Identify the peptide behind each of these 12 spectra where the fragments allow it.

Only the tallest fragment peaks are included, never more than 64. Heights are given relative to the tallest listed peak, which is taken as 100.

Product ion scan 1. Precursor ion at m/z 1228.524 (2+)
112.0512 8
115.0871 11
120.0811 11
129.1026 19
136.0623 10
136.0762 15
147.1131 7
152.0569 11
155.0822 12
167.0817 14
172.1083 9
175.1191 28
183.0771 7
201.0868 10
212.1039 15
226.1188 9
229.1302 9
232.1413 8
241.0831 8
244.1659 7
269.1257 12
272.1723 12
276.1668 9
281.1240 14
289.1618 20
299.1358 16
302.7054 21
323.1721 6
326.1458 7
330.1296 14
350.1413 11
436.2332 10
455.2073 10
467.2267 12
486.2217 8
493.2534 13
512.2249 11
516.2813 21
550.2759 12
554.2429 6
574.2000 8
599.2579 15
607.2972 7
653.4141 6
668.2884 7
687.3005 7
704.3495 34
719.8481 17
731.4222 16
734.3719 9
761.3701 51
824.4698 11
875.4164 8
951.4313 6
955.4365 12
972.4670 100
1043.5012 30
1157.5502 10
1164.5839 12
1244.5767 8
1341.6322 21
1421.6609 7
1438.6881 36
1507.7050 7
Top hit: GFGGPGGSSFS[+79.9663]PPSNAPNGPGGGFGGR
How sure: leaning, 75%
Competing matches: GFGGPGGS[+79.9663]SFSPPSNAPNGPGGGFGGR (doubtful, 15%); GFGGPGGSS[+79.9663]FSPPSNAPNGPGGGFGGR (doubtful, 10%)
The peaks do not settle the modification site.
Fragment annotation (first sequence):
112.0512 8 n/a
115.0871 11 n/a
120.0811 11 immonium F
129.1026 19 n/a
136.0623 10 n/a
136.0762 15 n/a
147.1131 7 n/a
152.0569 11 n/a
155.0822 12 int(GP)
167.0817 14 n/a
172.1083 9 n/a
175.1191 28 y1+
183.0771 7 n/a
201.0868 10 n/a
212.1039 15 int(PN)
226.1188 9 n/a
229.1302 9 n/a
232.1413 8 y2+
241.0831 8 n/a
244.1659 7 n/a
269.1257 12 int(PNG)
272.1723 12 n/a
276.1668 9 n/a
281.1240 14 int(PSN-H2O)
289.1618 20 y3+
299.1358 16 int(PSN)
302.7054 21 n/a
323.1721 6 n/a
326.1458 7 int(NGPG)
330.1296 14 n/a
350.1413 11 n/a
436.2332 10 y4+
455.2073 10 b6-H2O+
467.2267 12 int(PPSNA)
486.2217 8 n/a
493.2534 13 y5+
512.2249 11 b7-H2O+
516.2813 21 n/a
550.2759 12 y6+
554.2429 6 n/a
574.2000 8 n/a
599.2579 15 b8-H2O+
607.2972 7 y7+
653.4141 6 n/a
668.2884 7 n/a
687.3005 7 n/a
704.3495 34 y8+
719.8481 17 y16++
731.4222 16 n/a
734.3719 9 n/a
761.3701 51 y9+
824.4698 11 n/a
875.4164 8 y10+
951.4313 6 n/a
955.4365 12 y11-NH3+
972.4670 100 y11+
1043.5012 30 y12+
1157.5502 10 y13+
1164.5839 12 n/a
1244.5767 8 y14+
1341.6322 21 y15+
1421.6609 7 y16-NH3+
1438.6881 36 y16+
1507.7050 7 y17-H3PO4+

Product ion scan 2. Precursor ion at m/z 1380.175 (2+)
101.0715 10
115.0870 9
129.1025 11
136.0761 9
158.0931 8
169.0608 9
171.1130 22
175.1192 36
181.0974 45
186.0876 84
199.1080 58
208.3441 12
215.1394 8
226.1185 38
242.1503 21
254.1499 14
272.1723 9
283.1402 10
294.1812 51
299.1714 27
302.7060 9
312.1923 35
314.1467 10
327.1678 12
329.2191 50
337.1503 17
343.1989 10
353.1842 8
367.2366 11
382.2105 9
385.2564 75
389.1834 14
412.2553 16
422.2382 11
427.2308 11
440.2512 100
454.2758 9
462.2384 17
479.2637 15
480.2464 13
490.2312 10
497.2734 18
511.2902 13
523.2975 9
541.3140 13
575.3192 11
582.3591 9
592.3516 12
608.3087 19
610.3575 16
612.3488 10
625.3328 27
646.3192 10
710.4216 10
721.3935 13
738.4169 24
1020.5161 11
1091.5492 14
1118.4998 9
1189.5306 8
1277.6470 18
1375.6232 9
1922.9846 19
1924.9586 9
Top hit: no confident match

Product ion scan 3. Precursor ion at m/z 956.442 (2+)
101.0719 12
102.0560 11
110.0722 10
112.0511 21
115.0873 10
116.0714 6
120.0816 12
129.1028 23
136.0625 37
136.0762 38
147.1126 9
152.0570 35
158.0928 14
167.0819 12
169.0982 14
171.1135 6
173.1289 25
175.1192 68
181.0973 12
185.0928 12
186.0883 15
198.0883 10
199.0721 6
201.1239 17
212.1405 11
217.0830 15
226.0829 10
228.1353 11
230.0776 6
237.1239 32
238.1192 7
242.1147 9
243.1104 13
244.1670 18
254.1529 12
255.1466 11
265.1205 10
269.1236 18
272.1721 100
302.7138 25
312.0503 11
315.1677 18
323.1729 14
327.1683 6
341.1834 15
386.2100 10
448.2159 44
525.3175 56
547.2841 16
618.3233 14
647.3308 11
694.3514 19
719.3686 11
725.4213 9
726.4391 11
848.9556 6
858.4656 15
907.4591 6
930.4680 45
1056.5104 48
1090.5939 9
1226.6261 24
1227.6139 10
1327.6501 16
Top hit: SLNATTGIGS[+79.9663]PNTAVGSER
How sure: confident, 99%
Competing matches: nothing close
Bond coverage: 9 of 18
Order not fixed by the main ion series: S1-L2, T5-S10, P11-N12, G16-E18
Fragment annotation:
101.0719 12 n/a
102.0560 11 immonium E
110.0722 10 n/a
112.0511 21 n/a
115.0873 10 n/a
116.0714 6 n/a
120.0816 12 n/a
129.1028 23 n/a
136.0625 37 n/a
136.0762 38 n/a
147.1126 9 n/a
152.0570 35 n/a
158.0928 14 y1-NH3+
167.0819 12 n/a
169.0982 14 n/a
171.1135 6 n/a
173.1289 25 a2+
175.1192 68 y1+
181.0973 12 n/a
185.0928 12 n/a
186.0883 15 n/a
198.0883 10 n/a
199.0721 6 n/a
201.1239 17 b2+
212.1405 11 n/a
217.0830 15 n/a
226.0829 10 n/a
228.1353 11 int(GIG)
230.0776 6 n/a
237.1239 32 n/a
238.1192 7 n/a
242.1147 9 n/a
243.1104 13 n/a
244.1670 18 n/a
254.1529 12 n/a
255.1466 11 n/a
265.1205 10 n/a
269.1236 18 n/a
272.1721 100 n/a
302.7138 25 n/a
312.0503 11 n/a
315.1677 18 b3+
323.1729 14 n/a
327.1683 6 n/a
341.1834 15 n/a
386.2100 10 b4+
448.2159 44 y4+
525.3175 56 n/a
547.2841 16 y5+
618.3233 14 y6+
647.3308 11 n/a
694.3514 19 n/a
719.3686 11 y7+
725.4213 9 n/a
726.4391 11 n/a
848.9556 6 n/a
858.4656 15 n/a
907.4591 6 parent-H3PO4++
930.4680 45 y9+
1056.5104 48 y11-H3PO4+
1090.5939 9 n/a
1226.6261 24 y13-H3PO4+
1227.6139 10 y13-H3PO4+ isotope
1327.6501 16 y14-H3PO4+

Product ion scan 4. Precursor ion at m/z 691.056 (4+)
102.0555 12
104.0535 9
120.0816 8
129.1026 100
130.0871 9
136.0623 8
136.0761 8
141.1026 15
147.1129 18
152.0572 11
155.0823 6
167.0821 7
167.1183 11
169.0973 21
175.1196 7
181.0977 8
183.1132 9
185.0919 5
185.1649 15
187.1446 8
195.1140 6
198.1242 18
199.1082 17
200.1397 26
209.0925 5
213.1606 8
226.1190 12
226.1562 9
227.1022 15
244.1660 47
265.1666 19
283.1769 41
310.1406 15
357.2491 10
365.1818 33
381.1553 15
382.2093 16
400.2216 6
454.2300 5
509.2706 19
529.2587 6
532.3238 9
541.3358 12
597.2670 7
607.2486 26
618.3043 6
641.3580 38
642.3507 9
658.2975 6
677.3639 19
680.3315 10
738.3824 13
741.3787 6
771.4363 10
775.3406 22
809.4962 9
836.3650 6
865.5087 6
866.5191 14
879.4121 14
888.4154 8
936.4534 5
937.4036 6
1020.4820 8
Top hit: unassigned

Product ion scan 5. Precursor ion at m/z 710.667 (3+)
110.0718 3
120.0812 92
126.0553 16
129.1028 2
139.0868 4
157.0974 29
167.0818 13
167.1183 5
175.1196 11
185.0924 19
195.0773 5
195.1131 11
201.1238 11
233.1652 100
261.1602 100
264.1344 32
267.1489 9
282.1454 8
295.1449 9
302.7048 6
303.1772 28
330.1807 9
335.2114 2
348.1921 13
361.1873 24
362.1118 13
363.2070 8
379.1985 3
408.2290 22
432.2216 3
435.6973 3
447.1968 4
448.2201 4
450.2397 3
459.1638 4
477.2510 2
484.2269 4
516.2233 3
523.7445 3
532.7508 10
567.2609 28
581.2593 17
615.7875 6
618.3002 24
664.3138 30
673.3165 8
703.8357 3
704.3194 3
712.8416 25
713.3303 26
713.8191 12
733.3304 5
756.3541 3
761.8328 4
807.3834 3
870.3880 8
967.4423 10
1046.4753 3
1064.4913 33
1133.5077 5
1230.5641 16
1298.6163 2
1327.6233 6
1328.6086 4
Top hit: LFFISPPPS[+79.9663]PPHDWEQR
How sure: confident, 99%
Competing matches: nothing close
Bond coverage: 11 of 16
Order not fixed by the main ion series: L1-F2, I4-S5, P6-S9
Fragment annotation:
110.0718 3 immonium H
120.0812 92 immonium F
126.0553 16 n/a
129.1028 2 n/a
139.0868 4 n/a
157.0974 29 int(SP-CO)
167.0818 13 int(SP-H2O)
167.1183 5 int(PP-CO)
175.1196 11 y1+
185.0924 19 int(SP)
195.0773 5 n/a
195.1131 11 int(PP)
201.1238 11 int(IS)
233.1652 100 a2+
261.1602 100 b2+
264.1344 32 int(SPP-H2O)
267.1489 9 int(FF-CO)
282.1454 8 int(SPP)
295.1449 9 int(FF)
302.7048 6 n/a
303.1772 28 y2+
330.1807 9 int(FIS-H2O)
335.2114 2 n/a
348.1921 13 int(FIS)
361.1873 24 n/a
362.1118 13 int(PPS[+79.9663])
363.2070 8 n/a
379.1985 3 int(SPPP)
408.2290 22 b3+
432.2216 3 y3+
435.6973 3 y6++
447.1968 4 int(PPHD)
448.2201 4 n/a
450.2397 3 n/a
459.1638 4 int(PPPS[+79.9663])
477.2510 2 n/a
484.2269 4 y7++
516.2233 3 n/a
523.7445 3 y8-H2O++
532.7508 10 y8++
567.2609 28 y9-H3PO4++
581.2593 17 n/a
615.7875 6 y10-H3PO4++
618.3002 24 y4+
664.3138 30 y11-H3PO4++
673.3165 8 n/a
703.8357 3 n/a
704.3194 3 n/a
712.8416 25 y12-H3PO4++
713.3303 26 n/a
713.8191 12 n/a
733.3304 5 y5+
756.3541 3 y13-H3PO4++
761.8328 4 y12++
807.3834 3 n/a
870.3880 8 y6+
967.4423 10 y7+
1046.4753 3 y8-H2O+
1064.4913 33 y8+
1133.5077 5 y9-H3PO4+
1230.5641 16 y10-H3PO4+
1298.6163 2 n/a
1327.6233 6 y11-H3PO4+
1328.6086 4 y11-H3PO4+ isotope

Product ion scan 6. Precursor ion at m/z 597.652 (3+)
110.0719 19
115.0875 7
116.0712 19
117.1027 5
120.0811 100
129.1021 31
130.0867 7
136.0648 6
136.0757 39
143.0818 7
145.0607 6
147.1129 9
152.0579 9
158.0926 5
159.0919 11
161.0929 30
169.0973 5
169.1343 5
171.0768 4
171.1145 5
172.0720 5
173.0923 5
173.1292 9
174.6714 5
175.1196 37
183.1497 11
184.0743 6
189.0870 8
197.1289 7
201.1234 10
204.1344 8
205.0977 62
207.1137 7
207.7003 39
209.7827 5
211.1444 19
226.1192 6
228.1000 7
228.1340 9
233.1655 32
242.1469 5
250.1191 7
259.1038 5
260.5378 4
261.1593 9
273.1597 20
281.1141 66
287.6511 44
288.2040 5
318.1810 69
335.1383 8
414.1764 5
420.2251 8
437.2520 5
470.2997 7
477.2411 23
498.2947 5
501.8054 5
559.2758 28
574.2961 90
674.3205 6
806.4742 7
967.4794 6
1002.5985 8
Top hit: unassigned

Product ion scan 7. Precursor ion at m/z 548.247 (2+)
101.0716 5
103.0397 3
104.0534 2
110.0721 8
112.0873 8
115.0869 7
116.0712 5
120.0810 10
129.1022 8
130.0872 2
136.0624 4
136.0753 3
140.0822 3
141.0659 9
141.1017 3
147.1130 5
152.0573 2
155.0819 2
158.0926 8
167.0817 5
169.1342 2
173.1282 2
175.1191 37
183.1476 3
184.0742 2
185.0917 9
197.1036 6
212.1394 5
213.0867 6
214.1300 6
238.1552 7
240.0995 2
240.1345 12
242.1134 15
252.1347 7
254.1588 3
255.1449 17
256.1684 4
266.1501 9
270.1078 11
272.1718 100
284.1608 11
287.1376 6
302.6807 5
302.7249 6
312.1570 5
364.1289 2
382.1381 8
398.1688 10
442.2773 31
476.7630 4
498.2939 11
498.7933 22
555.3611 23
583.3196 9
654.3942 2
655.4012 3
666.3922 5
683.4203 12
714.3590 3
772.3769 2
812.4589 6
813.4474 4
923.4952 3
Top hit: S[+79.9663]TLMPVDPR
How sure: tentative, 60%
Competing matches: ST[+79.9663]LMPVDPR (tentative, 40%)
The peaks do not settle the modification site.
Fragment annotation (first sequence):
101.0716 5 n/a
103.0397 3 n/a
104.0534 2 immonium M
110.0721 8 n/a
112.0873 8 immonium R-NH3
115.0869 7 n/a
116.0712 5 n/a
120.0810 10 n/a
129.1022 8 n/a
130.0872 2 n/a
136.0624 4 n/a
136.0753 3 n/a
140.0822 3 n/a
141.0659 9 n/a
141.1017 3 n/a
147.1130 5 n/a
152.0573 2 n/a
155.0819 2 n/a
158.0926 8 y1-NH3+
167.0817 5 n/a
169.1342 2 n/a
173.1282 2 n/a
175.1191 37 y1+
183.1476 3 n/a
184.0742 2 n/a
185.0917 9 n/a
197.1036 6 n/a
212.1394 5 n/a
213.0867 6 n/a
214.1300 6 n/a
238.1552 7 n/a
240.0995 2 n/a
240.1345 12 n/a
242.1134 15 n/a
252.1347 7 n/a
254.1588 3 y2-H2O+
255.1449 17 y2-NH3+
256.1684 4 n/a
266.1501 9 n/a
270.1078 11 n/a
272.1718 100 y2+
284.1608 11 b3-H3PO4+
287.1376 6 n/a
302.6807 5 n/a
302.7249 6 n/a
312.1570 5 int(PVD)
364.1289 2 b3-H2O+
382.1381 8 b3+
398.1688 10 n/a
442.2773 31 n/a
476.7630 4 n/a
498.2939 11 n/a
498.7933 22 n/a
555.3611 23 n/a
583.3196 9 y5+
654.3942 2 n/a
655.4012 3 n/a
666.3922 5 n/a
683.4203 12 n/a
714.3590 3 y6+
772.3769 2 n/a
812.4589 6 n/a
813.4474 4 n/a
923.4952 3 n/a

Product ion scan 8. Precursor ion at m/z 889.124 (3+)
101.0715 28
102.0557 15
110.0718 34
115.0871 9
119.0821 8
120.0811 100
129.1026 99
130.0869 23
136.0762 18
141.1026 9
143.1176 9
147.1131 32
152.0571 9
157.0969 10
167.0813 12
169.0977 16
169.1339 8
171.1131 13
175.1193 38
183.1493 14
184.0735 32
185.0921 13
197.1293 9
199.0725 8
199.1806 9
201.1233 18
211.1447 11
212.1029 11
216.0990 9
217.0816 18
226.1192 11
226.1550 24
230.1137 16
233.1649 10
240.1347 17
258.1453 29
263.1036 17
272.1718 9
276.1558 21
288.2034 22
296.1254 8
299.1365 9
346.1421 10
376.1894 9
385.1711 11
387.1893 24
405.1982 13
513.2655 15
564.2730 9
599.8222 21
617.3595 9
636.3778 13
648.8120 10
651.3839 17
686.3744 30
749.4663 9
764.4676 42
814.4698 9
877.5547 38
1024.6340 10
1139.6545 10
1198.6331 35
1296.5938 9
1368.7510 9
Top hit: unknown

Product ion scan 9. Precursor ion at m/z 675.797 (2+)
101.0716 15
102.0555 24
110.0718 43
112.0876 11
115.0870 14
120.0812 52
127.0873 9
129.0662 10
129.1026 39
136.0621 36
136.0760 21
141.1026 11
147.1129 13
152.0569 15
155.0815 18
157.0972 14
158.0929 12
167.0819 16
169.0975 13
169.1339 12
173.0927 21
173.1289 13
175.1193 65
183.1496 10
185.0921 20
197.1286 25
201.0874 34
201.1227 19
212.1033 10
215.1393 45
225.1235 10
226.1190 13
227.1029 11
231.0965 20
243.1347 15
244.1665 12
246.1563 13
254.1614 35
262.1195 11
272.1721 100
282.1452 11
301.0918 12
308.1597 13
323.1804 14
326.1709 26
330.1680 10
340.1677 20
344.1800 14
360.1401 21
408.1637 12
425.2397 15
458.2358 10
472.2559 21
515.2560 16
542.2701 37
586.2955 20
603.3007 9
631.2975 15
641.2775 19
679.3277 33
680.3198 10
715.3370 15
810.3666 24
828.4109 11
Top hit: EITVMHGSGS[+79.9663]PR
How sure: leaning, 80%
Competing matches: EITVMHGS[+79.9663]GSPR (doubtful, 15%)
The peaks do not settle the modification site.
Fragment annotation (first sequence):
101.0716 15 n/a
102.0555 24 a1+
110.0718 43 immonium H
112.0876 11 immonium R-NH3
115.0870 14 n/a
120.0812 52 n/a
127.0873 9 n/a
129.0662 10 n/a
129.1026 39 n/a
136.0621 36 n/a
136.0760 21 n/a
141.1026 11 n/a
147.1129 13 n/a
152.0569 15 n/a
155.0815 18 n/a
157.0972 14 n/a
158.0929 12 y1-NH3+
167.0819 16 n/a
169.0975 13 n/a
169.1339 12 n/a
173.0927 21 n/a
173.1289 13 n/a
175.1193 65 y1+
183.1496 10 n/a
185.0921 20 n/a
197.1286 25 n/a
201.0874 34 n/a
201.1227 19 n/a
212.1033 10 n/a
215.1393 45 a2+
225.1235 10 b2-H2O+
226.1190 13 n/a
227.1029 11 n/a
231.0965 20 n/a
243.1347 15 b2+
244.1665 12 n/a
246.1563 13 n/a
254.1614 35 y2-H2O+
262.1195 11 n/a
272.1721 100 y2+
282.1452 11 n/a
301.0918 12 n/a
308.1597 13 n/a
323.1804 14 n/a
326.1709 26 b3-H2O+
330.1680 10 n/a
340.1677 20 y7-H3PO4++
344.1800 14 b3+
360.1401 21 n/a
408.1637 12 n/a
425.2397 15 b4-H2O+
458.2358 10 n/a
472.2559 21 n/a
515.2560 16 n/a
542.2701 37 y6-H3PO4+
586.2955 20 n/a
603.3007 9 n/a
631.2975 15 n/a
641.2775 19 n/a
679.3277 33 y7-H3PO4+
680.3198 10 y7-H3PO4+ isotope
715.3370 15 n/a
810.3666 24 y8-H3PO4+
828.4109 11 n/a

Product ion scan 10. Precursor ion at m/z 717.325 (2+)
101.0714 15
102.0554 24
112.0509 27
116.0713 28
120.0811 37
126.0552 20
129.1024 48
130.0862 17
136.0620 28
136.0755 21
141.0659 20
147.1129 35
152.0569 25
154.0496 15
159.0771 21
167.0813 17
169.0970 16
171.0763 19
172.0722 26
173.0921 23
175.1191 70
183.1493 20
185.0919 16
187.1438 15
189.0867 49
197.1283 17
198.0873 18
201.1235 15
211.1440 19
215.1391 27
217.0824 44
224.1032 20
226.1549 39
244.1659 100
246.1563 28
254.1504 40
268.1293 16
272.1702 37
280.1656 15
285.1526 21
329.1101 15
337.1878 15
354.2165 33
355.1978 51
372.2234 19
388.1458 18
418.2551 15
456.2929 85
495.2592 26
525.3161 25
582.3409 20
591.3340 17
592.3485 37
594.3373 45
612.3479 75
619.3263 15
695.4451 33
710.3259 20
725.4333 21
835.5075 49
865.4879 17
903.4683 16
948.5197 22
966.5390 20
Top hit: GTITS[+79.9663]AISS[+79.9663]PIAR
How sure: tentative, 60%
Competing matches: GTIT[+79.9663]SAISS[+79.9663]PIAR (doubtful, 35%)
The peaks do not settle the modification site.
Fragment annotation (first sequence):
101.0714 15 n/a
102.0554 24 n/a
112.0509 27 n/a
116.0713 28 n/a
120.0811 37 n/a
126.0552 20 n/a
129.1024 48 n/a
130.0862 17 n/a
136.0620 28 n/a
136.0755 21 n/a
141.0659 20 b2-H2O+
147.1129 35 n/a
152.0569 25 n/a
154.0496 15 n/a
159.0771 21 b2+
167.0813 17 n/a
169.0970 16 n/a
171.0763 19 n/a
172.0722 26 n/a
173.0921 23 n/a
175.1191 70 y1+
183.1493 20 n/a
185.0919 16 n/a
187.1438 15 n/a
189.0867 49 n/a
197.1283 17 n/a
198.0873 18 n/a
201.1235 15 n/a
211.1440 19 n/a
215.1391 27 n/a
217.0824 44 n/a
224.1032 20 n/a
226.1549 39 n/a
244.1659 100 a3+
246.1563 28 y2+
254.1504 40 b3-H2O+
268.1293 16 n/a
272.1702 37 n/a
280.1656 15 n/a
285.1526 21 n/a
329.1101 15 n/a
337.1878 15 n/a
354.2165 33 n/a
355.1978 51 b4-H2O+
372.2234 19 n/a
388.1458 18 n/a
418.2551 15 n/a
456.2929 85 y4+
495.2592 26 n/a
525.3161 25 y5-H3PO4+
582.3409 20 n/a
591.3340 17 n/a
592.3485 37 n/a
594.3373 45 n/a
612.3479 75 y6-H3PO4+
619.3263 15 n/a
695.4451 33 n/a
710.3259 20 y6+
725.4333 21 y7-H3PO4+
835.5075 49 n/a
865.4879 17 n/a
903.4683 16 n/a
948.5197 22 n/a
966.5390 20 n/a

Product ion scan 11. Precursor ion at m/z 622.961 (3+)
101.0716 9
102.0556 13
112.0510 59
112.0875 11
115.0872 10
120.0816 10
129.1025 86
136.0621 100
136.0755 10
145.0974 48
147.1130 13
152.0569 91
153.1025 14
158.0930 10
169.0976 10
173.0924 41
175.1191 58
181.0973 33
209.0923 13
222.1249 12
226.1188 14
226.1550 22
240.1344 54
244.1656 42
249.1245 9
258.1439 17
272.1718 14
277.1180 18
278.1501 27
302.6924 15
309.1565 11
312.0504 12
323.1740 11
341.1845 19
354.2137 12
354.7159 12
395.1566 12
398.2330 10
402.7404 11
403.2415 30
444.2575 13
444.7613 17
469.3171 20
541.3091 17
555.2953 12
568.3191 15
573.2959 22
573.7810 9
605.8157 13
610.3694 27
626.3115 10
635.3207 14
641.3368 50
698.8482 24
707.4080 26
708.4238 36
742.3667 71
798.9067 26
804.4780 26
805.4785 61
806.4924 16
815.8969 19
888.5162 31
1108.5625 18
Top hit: TAISDATGQEARPVS[+79.9663]QR
How sure: confident, 99%
Competing matches: nothing close
Bond coverage: 2 of 16
Order not fixed by the main ion series: T1-A2, I3-Q16
Fragment annotation:
101.0716 9 immonium Q
102.0556 13 immonium E
112.0510 59 n/a
112.0875 11 immonium R-NH3
115.0872 10 n/a
120.0816 10 n/a
129.1025 86 n/a
136.0621 100 n/a
136.0755 10 n/a
145.0974 48 a2+
147.1130 13 n/a
152.0569 91 n/a
153.1025 14 n/a
158.0930 10 y1-NH3+
169.0976 10 n/a
173.0924 41 b2+
175.1191 58 y1+
181.0973 33 n/a
209.0923 13 n/a
222.1249 12 n/a
226.1188 14 n/a
226.1550 22 n/a
240.1344 54 n/a
244.1656 42 n/a
249.1245 9 n/a
258.1439 17 n/a
272.1718 14 n/a
277.1180 18 n/a
278.1501 27 n/a
302.6924 15 n/a
309.1565 11 n/a
312.0504 12 n/a
323.1740 11 n/a
341.1845 19 n/a
354.2137 12 n/a
354.7159 12 n/a
395.1566 12 n/a
398.2330 10 y7-H3PO4++
402.7404 11 n/a
403.2415 30 n/a
444.2575 13 n/a
444.7613 17 n/a
469.3171 20 n/a
541.3091 17 n/a
555.2953 12 y10-H3PO4++
568.3191 15 y5-H3PO4+
573.2959 22 n/a
573.7810 9 n/a
605.8157 13 y11-H3PO4++
610.3694 27 n/a
626.3115 10 n/a
635.3207 14 n/a
641.3368 50 y12-H3PO4++
698.8482 24 y13-H3PO4++
707.4080 26 n/a
708.4238 36 n/a
742.3667 71 y14-H3PO4++
798.9067 26 y15-H3PO4++
804.4780 26 n/a
805.4785 61 n/a
806.4924 16 n/a
815.8969 19 n/a
888.5162 31 n/a
1108.5625 18 n/a

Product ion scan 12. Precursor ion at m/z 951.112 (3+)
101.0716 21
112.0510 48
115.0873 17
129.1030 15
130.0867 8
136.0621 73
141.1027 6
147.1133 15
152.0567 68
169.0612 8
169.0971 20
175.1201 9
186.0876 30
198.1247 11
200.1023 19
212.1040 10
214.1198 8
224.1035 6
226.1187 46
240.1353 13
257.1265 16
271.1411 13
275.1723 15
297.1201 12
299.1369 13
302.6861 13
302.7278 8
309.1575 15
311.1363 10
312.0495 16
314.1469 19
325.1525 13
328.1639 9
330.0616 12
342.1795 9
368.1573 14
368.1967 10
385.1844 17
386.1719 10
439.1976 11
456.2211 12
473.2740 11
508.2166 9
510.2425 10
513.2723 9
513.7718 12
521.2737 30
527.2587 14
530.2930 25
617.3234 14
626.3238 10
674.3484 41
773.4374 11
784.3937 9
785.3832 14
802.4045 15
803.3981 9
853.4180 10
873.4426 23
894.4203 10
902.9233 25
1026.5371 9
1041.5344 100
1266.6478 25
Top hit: no peptide assigned

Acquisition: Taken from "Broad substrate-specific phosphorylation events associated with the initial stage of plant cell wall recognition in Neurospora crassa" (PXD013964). The biological material was derived from Neurospora crassa. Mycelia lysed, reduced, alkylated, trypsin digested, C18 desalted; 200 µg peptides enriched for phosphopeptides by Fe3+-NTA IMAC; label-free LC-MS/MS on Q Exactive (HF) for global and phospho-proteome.